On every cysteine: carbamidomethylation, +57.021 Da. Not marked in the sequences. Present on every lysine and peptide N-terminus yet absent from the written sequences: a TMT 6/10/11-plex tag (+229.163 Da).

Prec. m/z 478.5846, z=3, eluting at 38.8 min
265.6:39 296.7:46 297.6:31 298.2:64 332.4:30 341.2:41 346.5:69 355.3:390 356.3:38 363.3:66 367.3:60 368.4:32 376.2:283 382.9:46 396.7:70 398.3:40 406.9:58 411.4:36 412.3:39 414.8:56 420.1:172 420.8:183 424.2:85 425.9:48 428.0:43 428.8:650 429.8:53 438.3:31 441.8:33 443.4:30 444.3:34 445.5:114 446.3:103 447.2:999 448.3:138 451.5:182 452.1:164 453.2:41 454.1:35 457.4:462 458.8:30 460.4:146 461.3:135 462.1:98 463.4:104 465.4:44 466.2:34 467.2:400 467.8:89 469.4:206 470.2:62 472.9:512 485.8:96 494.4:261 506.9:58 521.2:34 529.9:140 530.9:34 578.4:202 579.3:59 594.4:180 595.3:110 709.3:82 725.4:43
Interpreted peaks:
m/z 376.2: y1 +K
m/z 447.2: y2 +A
m/z 594.4: y3 +M[Oxidation]
m/z 725.4: y4 +M
m/z 420.1: y5 2+ +N
m/z 367.3: b1 +H
m/z 709.3: b4 +NNN
m/z 355.3: b4 2+
m/z 494.4: b6 2+ +MM[Oxidation]
m/z 529.9: b7 2+ +A
m/z 472.9: parent-H2O 3+
m/z 448.3: y2 isotope
Best candidate: HNNNMM[Oxidation]AK (fair); else HNNNM[Oxidation]MAK (speculative)
The peaks do not settle the modification site.
Source protein: Cytospin-B (SPECC1, Q5M775); Residues: 528-535; Species: Homo sapiens; Measured neutral mass: 1432.732 Da

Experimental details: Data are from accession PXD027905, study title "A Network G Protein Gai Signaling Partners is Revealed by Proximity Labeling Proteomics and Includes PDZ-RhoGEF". The analysed material came from Homo sapiens. The study used BioID2 proximity labeling in intact cells to find proteins that selectively interact with the GTP-bound (active) form of Gαi1. Biotinylated proteins from cells expressing BioID2-tagged Gαi1 constructs, including a constitutively active mutant, were compared by TMT 10-plex quantitative proteomics. All conditions are multiplexed in one pooled, fractionated sample. enzyme=trypsin. The peptide ions were fragmented by CID; the mass spectrometer was Orbitrap Fusion. Fragments were measured at unit resolution, so match them within 0.5 m/z.